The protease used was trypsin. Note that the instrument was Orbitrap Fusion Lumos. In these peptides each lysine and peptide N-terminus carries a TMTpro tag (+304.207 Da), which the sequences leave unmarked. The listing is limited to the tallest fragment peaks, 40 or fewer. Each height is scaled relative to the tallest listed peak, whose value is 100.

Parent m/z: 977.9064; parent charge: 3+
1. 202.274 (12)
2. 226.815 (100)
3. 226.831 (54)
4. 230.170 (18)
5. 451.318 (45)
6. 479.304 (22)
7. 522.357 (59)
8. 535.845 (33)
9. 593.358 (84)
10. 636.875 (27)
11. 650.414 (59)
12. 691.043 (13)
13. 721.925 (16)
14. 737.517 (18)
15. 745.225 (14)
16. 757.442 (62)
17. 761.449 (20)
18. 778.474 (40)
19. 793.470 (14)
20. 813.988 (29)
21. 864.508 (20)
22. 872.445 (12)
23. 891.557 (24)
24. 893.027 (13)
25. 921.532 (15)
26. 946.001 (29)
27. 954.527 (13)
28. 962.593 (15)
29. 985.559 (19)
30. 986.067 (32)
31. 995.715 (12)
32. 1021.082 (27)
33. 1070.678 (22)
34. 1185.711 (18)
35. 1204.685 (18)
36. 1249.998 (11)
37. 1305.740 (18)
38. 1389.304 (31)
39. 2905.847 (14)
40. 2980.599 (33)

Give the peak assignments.
451.318 [y1 +K], 522.357 [y2 +A], 650.414 [y3 +Q], 778.474 [y4 +Q], 891.557 [y5 +L], 962.593 [y6 +A], 1204.685 [y9 +GGQ], 1305.740 [y10 +T], 737.517 [b1 +K], 479.304 [b3++ +GY], 1070.678 [b4 +I], 535.845 [b4++], 1185.711 [b5 +N[Deamidated]], 593.358 [b5++], 636.875 [b6++ +S], 721.925 [b8++ +LG], 757.442 [b9++ +A], 813.988 [b10++ +L], 864.508 [b11++ +T], 893.027 [b12++ +G], 921.532 [b13++ +G], 985.559 [b14++ +Q], 1021.082 [b15++ +A], 761.449 [y4-NH3], 986.067 [b14++ 13C]

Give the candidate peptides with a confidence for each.
KGYIN[Deamidated]SLGALTGGQALQQAK [very strong]

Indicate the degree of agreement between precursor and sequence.
The calculated m/z equals 977.9076; accordingly, the error equals -1.3 ppm.

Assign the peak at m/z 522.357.
At m/z 522.357: y2, corresponding to the last 2 residues (AK), charge 1+.

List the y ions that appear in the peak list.
y1, y2, y3, y4, y5, y6, y9 and y10.